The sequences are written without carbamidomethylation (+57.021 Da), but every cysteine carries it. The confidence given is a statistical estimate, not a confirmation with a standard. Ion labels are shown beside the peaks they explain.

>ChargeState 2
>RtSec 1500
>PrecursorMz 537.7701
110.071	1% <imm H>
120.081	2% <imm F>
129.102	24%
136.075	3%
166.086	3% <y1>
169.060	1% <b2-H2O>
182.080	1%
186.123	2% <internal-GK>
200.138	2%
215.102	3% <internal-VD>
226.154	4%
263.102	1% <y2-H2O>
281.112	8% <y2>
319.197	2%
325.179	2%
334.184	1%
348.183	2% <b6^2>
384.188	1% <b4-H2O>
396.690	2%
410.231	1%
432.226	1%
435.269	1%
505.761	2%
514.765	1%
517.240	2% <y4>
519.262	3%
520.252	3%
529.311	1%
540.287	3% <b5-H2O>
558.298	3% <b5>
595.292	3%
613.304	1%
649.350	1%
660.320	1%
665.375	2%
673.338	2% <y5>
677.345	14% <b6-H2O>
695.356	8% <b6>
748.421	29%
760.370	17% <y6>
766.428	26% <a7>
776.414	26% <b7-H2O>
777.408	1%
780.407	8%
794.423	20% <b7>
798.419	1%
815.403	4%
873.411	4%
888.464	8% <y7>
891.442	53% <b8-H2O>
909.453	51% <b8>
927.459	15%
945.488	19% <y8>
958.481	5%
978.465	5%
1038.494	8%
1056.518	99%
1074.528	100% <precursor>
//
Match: EGKSRHVDF
Estimated confidence: high, 99%
Calculated monoisotopic mass: 1073.5254 Da
Error: +0.2 ppm
Share of listed intensity explained: 61%
Backbone bonds with an ion: 8 of 8
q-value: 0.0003

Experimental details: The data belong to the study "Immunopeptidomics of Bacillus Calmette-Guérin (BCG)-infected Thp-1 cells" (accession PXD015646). Experimental condition: organism: Homo sapiens infected with Mycobacterium bovis BCG; strain: THP-1; material: macrophage-like cells (PMA-differentiated); treatment: infection with BCG-GFP; extract: HLA class I-bound peptides (W6/32 immunoprecipitation); fraction: pooled odd HPLC fractions. No protease step here; the peptides were measured undigested. Measurements were performed with Orbitrap Fusion Lumos as the instrument.